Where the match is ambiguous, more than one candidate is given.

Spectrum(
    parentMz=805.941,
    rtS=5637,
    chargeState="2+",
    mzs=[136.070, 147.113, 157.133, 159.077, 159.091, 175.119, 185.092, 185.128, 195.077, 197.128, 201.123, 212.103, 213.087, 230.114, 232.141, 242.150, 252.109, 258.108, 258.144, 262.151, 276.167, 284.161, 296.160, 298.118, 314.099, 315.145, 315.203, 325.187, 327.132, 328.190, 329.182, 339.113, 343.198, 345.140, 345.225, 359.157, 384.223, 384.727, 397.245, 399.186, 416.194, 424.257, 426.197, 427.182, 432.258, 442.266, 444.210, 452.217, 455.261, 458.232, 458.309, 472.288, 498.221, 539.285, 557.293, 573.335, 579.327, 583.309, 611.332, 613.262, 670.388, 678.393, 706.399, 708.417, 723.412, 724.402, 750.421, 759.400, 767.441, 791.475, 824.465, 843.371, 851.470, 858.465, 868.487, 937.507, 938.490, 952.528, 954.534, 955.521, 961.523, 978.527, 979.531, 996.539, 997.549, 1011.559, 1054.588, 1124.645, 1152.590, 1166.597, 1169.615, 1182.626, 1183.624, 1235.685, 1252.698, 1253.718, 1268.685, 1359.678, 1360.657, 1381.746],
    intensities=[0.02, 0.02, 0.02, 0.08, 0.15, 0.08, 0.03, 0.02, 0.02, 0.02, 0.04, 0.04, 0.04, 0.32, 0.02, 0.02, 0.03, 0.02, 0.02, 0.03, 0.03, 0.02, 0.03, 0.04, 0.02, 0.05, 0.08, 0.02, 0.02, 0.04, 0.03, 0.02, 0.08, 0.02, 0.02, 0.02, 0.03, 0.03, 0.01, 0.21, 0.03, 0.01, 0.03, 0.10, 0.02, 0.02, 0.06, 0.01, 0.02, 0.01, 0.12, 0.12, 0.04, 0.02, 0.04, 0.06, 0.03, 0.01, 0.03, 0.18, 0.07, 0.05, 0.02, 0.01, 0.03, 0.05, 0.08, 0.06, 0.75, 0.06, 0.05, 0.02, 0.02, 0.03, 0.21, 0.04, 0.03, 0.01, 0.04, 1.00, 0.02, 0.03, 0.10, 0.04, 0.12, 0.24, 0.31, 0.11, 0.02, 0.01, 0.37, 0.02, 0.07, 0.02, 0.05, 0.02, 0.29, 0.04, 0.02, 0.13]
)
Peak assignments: 157.133 = int(AI-28) | 159.077 = b2 | 175.119 = y1 | 185.128 = int(AI) | 197.128 = int(VP) | 212.103 = b3-18 | 230.114 = b3 | 232.141 = y2 | 242.150 = int(GAI) | 315.203 = a4 | 325.187 = b4-18 | 328.190 = int(IVD) | 343.198 = b4 | 345.225 = y3 | 424.257 = b5-18 | 442.266 = b5 | 458.309 = y4 | 498.221 = int(PVGED) | 539.285 = b6-18 | 557.293 = b6 | 573.335 = y5 | 759.400 = y7 | 858.465 = y8 | 937.507 = y9-18 | 938.490 = y9-17 | 955.521 = y9 | 1054.588 = y10 | 1152.590 = y11-17 | 1169.615 = y11 | 1268.685 = y12
Interpretation: TGAIVDVPVGEDLLGR (near certain, 99%)
Molecular formula: C70H119N19O24
Calculated mass: 1609.8675 Da
Backbone bonds with an ion: 13 of 15
Protein match: ATP synthase subunit alpha (g.31398, A0A1B6FR19)
Position in protein: 149-164
Measured neutral mass: 1609.867 Da
Stretches of unproven order: T1-G2, G10-E11

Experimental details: Sample conditions: organism: Cuerna striata; material: spermatostyles (pooled from several males); extract: SDS-PAGE gel slice, in-gel tryptic digest; fraction: gel slice 2. Peptides were generated by digestion with trypsin. Mass spectrometer used: Orbitrap Fusion Lumos.